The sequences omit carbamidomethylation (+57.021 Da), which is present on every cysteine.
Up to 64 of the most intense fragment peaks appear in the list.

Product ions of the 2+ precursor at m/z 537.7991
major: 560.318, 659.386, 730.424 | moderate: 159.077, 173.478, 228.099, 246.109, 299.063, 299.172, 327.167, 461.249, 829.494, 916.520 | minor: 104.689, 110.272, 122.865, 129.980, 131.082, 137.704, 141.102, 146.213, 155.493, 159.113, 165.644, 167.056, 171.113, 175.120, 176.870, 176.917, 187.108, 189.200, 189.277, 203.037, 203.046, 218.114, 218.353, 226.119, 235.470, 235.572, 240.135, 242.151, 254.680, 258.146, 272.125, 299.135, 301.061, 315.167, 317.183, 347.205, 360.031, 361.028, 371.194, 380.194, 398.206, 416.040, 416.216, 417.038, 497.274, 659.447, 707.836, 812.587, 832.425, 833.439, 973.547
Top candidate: TGSVAVVNTAR
Certainty: secure, 99%
Elemental formula: C44H79N15O16; Monoisotopic mass: 1073.5829 Da; Matched intensity: 72%; Bond coverage: 9 of 10; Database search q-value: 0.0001; Protein match: Lipoprotein, putative (DVU_1537, Q72BU7); Position in protein: 26-36; Species: Nitratidesulfovibrio vulgaris; Neutral mass: 1073.584 Da
What each peak is: 131.082 = a2, 159.077 = b2, 159.113 = int(SV-CO), 171.113 = int(VA), 175.120 = y1, 187.108 = int(SV), 218.114 = a3, 228.099 = b3-H2O, 240.135 = int(SVA-H2O), 246.109 = b3, 258.146 = int(SVA), 315.167 = int(VNT), 327.167 = b4-H2O, 347.205 = y3, 398.206 = b5-H2O, 416.216 = b5, 461.249 = y4, 497.274 = b6-H2O, 560.318 = y5, 659.386 = y6, 730.424 = y7, 829.494 = y8, 916.520 = y9, 973.547 = y10

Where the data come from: Organism: Nitratidesulfovibrio vulgaris str. Hildenborough. Sample conditions: strain: Hildenborough DSM 644; material: whole cell pellet; treatment: no sulfamethoxazole; dose: 0 µM; medium: hydrogen, acetate, sulfate; time: day 31, late stationary phase; extract: tryptic digest of crude extract. Proteins were digested with trypsin. Mass spectrometer Orbitrap Fusion, fragmentation HCD.